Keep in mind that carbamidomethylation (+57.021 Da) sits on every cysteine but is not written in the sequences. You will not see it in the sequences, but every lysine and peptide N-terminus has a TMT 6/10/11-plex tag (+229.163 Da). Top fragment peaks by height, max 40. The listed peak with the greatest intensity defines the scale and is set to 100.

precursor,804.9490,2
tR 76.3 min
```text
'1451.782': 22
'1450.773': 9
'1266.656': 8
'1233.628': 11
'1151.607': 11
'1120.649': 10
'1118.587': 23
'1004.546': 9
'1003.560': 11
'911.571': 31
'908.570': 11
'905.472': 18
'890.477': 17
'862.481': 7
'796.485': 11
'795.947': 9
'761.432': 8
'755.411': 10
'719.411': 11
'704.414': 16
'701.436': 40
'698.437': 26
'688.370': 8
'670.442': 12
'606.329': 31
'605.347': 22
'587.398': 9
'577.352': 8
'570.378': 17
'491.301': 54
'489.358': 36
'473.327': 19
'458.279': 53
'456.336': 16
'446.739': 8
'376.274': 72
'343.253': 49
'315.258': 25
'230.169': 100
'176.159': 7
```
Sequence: IDFVGELN[Deamidated]DK
Certainty: high, 99%
Alternative assignments: nothing close
Modified residues: deamidation on N8 | Monoisotopic mass: 1607.8812 Da | Mass error: +1.4 ppm | Explained intensity: 65% | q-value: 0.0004 | Measured neutral mass: 1607.883 Da | Order not shown by the fragments: none
Fragment assignments:
376.274  y1
491.301  y2
606.329  y3
719.411  y4
905.472  y6
1004.546  y7
1151.607  y8
343.253  b1
458.279  b2
605.347  b3
704.414  b4
761.432  b5
890.477  b6
1003.560  b7
1118.587  b8
1233.628  b9
315.258  a1
577.352  a3
862.481  a6
795.947  precursor-H2O^2
230.169  intact tag

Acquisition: The study's record names Homo sapiens and Mus musculus. Proteolytic enzyme: trypsin. Fragmentation mode: HCD.